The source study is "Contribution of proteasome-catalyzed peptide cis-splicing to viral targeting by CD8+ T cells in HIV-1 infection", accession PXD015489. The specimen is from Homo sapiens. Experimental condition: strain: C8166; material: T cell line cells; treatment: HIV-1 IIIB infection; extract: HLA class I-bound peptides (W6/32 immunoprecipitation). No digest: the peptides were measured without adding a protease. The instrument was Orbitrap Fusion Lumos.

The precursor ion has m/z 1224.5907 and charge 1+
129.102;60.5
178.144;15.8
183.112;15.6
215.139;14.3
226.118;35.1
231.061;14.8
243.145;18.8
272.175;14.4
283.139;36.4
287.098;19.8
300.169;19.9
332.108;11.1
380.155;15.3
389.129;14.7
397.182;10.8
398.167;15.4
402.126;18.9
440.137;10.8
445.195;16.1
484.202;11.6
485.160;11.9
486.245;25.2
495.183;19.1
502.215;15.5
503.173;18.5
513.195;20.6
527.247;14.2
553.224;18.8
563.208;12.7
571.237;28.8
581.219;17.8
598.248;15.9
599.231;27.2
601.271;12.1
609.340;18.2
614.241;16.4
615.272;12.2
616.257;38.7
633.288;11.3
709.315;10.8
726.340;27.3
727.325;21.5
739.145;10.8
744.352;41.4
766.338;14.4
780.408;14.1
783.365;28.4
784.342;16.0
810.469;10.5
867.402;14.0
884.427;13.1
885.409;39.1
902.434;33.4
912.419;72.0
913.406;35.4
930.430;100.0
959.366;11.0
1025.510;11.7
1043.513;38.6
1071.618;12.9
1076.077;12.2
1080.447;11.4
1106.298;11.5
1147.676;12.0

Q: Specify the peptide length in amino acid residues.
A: The peptide has 10 residues.

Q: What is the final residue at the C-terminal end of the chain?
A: Tyrosine (Y)

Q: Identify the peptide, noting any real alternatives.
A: LTDDGNKWLY
Reliability: 99%

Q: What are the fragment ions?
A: 215.14 is b2, 287.10 is DGN internal, 300.17 is GNK internal, 332.11 is TDD internal, 389.13 is TDDG internal, 402.13 is DDGN internal, 445.20 is b4, 484.20 is b5-H2O, 486.25 is GNKW internal, 502.22 is b5, 598.25 is b6-H2O, 599.23 is b6-NH3, 609.34 is y4, 616.26 is b6, 726.34 is b7-H2O, 727.33 is b7-NH3, 744.35 is b7, 780.41 is y6, 902.43 is a8, 912.42 is b8-H2O, 913.41 is b8-NH3, 930.43 is b8, 1025.51 is b9-H2O, 1043.51 is b9

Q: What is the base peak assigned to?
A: Ion b8 is the peak at m/z 930.430: the first 8 residues (LTDDGNKW), charge 1+.